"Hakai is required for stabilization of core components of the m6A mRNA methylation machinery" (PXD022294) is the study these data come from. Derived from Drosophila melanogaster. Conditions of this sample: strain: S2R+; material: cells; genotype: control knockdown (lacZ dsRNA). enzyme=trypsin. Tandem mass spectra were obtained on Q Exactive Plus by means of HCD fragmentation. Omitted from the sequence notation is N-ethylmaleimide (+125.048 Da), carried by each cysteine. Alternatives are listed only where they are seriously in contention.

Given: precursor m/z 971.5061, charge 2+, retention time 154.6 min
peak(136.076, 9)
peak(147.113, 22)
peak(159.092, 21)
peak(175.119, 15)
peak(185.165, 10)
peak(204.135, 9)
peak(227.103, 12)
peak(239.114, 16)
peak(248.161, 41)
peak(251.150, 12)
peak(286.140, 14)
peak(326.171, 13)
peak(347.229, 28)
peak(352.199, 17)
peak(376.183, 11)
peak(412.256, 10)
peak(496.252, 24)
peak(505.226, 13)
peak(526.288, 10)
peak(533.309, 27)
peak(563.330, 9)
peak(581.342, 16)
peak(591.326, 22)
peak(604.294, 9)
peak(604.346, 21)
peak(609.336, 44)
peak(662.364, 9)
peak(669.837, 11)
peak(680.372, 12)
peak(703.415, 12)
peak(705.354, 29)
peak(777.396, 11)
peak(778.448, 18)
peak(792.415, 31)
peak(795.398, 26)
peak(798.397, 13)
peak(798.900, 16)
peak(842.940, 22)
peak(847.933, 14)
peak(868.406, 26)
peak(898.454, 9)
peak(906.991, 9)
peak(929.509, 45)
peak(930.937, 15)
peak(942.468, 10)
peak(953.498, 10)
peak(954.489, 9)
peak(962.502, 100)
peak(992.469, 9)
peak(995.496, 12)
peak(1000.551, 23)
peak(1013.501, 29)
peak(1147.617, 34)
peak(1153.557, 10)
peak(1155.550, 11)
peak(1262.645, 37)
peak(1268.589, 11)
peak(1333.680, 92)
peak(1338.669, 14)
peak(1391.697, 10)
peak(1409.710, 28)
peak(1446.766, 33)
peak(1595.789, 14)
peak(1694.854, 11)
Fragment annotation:
* 147.113 = y_1
* 248.161 = y_2
* 347.229 = y_3
* 533.309 = y_4
* 604.346 = y_5
* 703.415 = y_6
* 929.509 = y_8
* 1000.551 = y_9
* 1147.617 = y_10
* 1262.645 = y_11
* 1333.680 = y_12
* 1446.766 = y_13
* 792.415 = y_14(2+)
* 842.940 = y_15(2+)
* 906.991 = y_16(2+)
* 496.252 = b_4
* 609.336 = b_5
* 680.372 = b_6
* 795.398 = b_7
* 942.468 = b_8
* 1013.501 = b_9
* 1338.669 = b_12
* 669.837 = b_12(2+)
* 1409.710 = b_13
* 705.354 = b_13(2+)
* 1595.789 = b_14
* 798.397 = b_14(2+)
* 1694.854 = b_15
* 847.933 = b_15(2+)
* 898.454 = b_16(2+)
* 591.326 = b_5-18
* 662.364 = b_6-18
* 777.396 = b_7-18
* 995.496 = b_9-18
* 1391.697 = b_13-18
* 581.342 = a_5
* 962.502 = precursor-18(2+)
* 227.103 = int(PE)
* 239.114 = int(TH)
* 251.150 = int(HI)
* 326.171 = int(PEV)
* 352.199 = int(THI)
* 159.092 = immonium W
* 798.900 = b_14(2+) iso1
Putative IDs:
1. EKTHIADFAPEVAWVTK [very high, 99%]
Modifications: none
Precursor error: -1.0 ppm
Bonds covered: 15 of 16
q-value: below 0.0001
Precursor neutral mass: 1940.998 Da